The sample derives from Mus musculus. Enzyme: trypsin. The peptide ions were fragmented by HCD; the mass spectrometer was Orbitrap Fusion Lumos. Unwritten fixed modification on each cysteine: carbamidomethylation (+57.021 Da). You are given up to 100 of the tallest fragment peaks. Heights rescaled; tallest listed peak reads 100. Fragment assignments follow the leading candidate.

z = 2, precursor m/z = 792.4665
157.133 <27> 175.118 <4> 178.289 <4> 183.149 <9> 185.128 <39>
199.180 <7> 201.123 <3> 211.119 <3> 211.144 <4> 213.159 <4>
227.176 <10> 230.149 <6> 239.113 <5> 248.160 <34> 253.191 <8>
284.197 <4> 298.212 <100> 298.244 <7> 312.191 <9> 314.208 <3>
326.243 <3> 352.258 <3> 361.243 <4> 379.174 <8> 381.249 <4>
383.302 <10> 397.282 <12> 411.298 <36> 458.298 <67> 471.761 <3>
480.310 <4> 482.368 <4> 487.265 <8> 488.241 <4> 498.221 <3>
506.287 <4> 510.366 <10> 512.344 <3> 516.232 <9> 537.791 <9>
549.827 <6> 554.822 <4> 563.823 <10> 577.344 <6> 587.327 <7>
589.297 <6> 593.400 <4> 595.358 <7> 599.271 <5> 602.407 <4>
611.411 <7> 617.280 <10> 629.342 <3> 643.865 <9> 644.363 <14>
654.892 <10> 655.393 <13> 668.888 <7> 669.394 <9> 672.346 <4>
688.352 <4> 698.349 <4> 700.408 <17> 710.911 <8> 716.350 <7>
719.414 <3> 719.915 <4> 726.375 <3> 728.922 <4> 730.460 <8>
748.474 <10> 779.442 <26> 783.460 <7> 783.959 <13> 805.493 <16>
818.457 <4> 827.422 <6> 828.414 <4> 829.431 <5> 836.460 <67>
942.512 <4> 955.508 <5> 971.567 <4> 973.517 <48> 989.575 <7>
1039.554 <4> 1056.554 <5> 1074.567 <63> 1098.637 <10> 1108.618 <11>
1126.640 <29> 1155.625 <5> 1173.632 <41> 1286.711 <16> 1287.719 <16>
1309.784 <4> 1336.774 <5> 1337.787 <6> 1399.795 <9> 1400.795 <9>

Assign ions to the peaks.
157.133 a2 | 183.149 internal-PI-CO | 185.128 b2 | 199.180 internal-IL-CO | 201.123 internal-VT | 211.119 internal-TH-CO | 211.144 internal-PI | 213.159 internal-LV | 227.176 internal-IL | 230.149 y2-H2O | 239.113 internal-TH | 248.160 y2 | 298.212 b3 | 312.191 internal-PIT | 314.208 internal-LVT | 326.243 internal-LLV | 361.243 y3 | 379.174 internal-HGPS | 383.302 a4 | 411.298 b4 | 458.298 y4 | 482.368 a5 | 487.265 y9 2+ | 510.366 b5 | 537.791 y10 2+ | 554.822 b11-H2O 2+ | 563.823 b11 2+ | 577.344 y5-H2O | 587.327 y11 2+ | 593.400 b6-H2O | 595.358 y5 | 611.411 b6 | 643.865 y12 2+ | 644.363 y12 2+ isotope | 668.888 b13 2+ | 669.394 b13 2+ isotope | 700.408 y13 2+ | 719.414 b14 2+ | 719.915 b14 2+ isotope | 730.460 b7-H2O | 748.474 b7 | 779.442 y7 | 783.460 precursor-H2O 2+ | 783.959 precursor-NH3 2+ | 805.493 b8 | 818.457 y8-H2O | 836.460 y8 | 955.508 y9-H2O | 971.567 b10-H2O | 973.517 y9 | 989.575 b10 | 1056.554 y10-H2O | 1074.567 y10 | 1098.637 a11 | 1108.618 b11-H2O | 1126.640 b11 | 1155.625 y11-H2O | 1173.632 y11 | 1286.711 y12 | 1287.719 y12 isotope | 1336.774 b13 | 1337.787 b13 isotope | 1399.795 y13 | 1400.795 y13 isotope

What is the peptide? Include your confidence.
AILLVTHGPSHPITK
Confidence in the match: very high, 99%

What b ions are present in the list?
b2, b3, b4, b5, b6, b7, b8, b10, b11, b13 and b14.

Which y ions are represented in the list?
y2, y3, y4, y5, y7, y8, y9, y10, y11, y12 and y13.